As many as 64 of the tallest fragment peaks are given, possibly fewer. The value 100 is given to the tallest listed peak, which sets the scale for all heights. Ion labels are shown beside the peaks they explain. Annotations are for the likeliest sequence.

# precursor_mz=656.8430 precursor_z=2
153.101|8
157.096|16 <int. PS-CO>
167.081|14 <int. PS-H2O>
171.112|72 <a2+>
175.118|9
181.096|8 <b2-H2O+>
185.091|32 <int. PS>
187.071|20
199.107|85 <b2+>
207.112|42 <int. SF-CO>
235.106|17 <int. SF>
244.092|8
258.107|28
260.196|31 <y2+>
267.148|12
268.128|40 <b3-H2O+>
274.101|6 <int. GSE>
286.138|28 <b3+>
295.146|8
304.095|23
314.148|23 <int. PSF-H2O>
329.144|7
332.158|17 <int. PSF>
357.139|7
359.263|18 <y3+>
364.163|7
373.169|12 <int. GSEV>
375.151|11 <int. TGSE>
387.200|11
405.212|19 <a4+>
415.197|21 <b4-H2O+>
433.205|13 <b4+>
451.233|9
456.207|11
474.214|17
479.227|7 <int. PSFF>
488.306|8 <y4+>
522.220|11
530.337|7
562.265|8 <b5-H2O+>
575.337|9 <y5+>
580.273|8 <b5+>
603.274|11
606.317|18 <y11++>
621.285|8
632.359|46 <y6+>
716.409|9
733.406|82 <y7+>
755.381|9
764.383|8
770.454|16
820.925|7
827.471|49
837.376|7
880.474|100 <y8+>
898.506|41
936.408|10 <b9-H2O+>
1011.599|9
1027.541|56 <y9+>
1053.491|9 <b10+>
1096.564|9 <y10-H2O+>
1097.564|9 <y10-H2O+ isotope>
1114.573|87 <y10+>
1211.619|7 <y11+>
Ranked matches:
#1 TPSFFTGSEVIK (near certain)
Error: +0.3 ppm | Bond coverage: 10 of 11 | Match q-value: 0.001 | Residues the ladder does not order: I11-K12

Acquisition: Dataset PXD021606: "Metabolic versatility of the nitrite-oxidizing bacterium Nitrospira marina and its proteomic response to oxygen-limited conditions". Sampled organism(s): Nitrospira marina Nb-295. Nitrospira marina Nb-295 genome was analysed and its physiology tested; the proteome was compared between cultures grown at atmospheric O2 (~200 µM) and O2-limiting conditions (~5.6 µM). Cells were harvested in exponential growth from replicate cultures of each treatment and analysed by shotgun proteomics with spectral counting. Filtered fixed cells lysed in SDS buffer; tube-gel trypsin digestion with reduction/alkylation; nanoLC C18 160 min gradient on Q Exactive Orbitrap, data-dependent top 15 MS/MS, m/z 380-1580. Experimental condition: strain: Nb-295; material: cells. Peptides were generated by digestion with trypsin. Instrument for these spectra: Q Exactive.